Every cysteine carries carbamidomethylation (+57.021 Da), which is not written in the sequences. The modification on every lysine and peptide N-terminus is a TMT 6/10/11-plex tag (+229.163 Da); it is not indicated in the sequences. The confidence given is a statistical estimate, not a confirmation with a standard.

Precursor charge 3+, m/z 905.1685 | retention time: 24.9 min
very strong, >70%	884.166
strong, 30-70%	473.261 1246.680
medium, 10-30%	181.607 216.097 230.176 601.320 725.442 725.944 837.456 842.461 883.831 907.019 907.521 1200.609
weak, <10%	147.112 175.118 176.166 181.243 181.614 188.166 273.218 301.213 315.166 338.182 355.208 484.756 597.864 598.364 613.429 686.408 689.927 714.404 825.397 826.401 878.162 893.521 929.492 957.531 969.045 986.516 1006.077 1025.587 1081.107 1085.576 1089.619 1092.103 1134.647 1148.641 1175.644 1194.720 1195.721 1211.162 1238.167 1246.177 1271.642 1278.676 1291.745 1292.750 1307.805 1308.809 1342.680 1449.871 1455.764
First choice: AGDQIQSGVDAAIKPGNTLPM[Oxidation]R
P(correct): 98%
Modifications: oxidation on M21
Formula: C110[13C]8H199N31[15N]2O37S
Monoisotopic mass: 2712.4634 Da
Explained intensity: 39%
Backbone bonds with an ion: 14 of 21
Species: Escherichia coli
Order taken from the database: G2-D3, P15-M21
Assignments: 175.118 (y_1), 301.213 (b_1), 355.208 (y_3-CH4SO), 473.261 (b_3), 601.320 (b_4), 613.429 (internal AAIK), 686.408 (y_10^2), 714.404 (b_5), 837.456 (y_8-CH4SO), 842.461 (b_6), 883.831 (parent-CH4SO^3), 907.019 (b_14^2), 907.521 (b_14^2+i), 929.492 (b_7), 986.516 (b_8), 1085.576 (b_9), 1194.720 (y_9-CH4SO), 1195.721 (y_9-CH4SO+i), 1200.609 (b_10), 1271.642 (b_11), 1307.805 (y_10-CH4SO), 1308.809 (y_10-CH4SO+i), 1342.680 (b_12), 1449.871 (y_12-CH4SO), 1455.764 (b_13)

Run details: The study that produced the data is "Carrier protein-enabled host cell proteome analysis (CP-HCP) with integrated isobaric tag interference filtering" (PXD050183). Sample source (organism): Escherichia coli. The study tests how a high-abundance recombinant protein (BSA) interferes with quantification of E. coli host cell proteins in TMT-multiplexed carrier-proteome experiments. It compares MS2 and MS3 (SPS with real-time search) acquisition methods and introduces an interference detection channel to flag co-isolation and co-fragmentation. Peptides were generated by digestion with trypsin. Data were collected with HCD fragmentation on Orbitrap Fusion.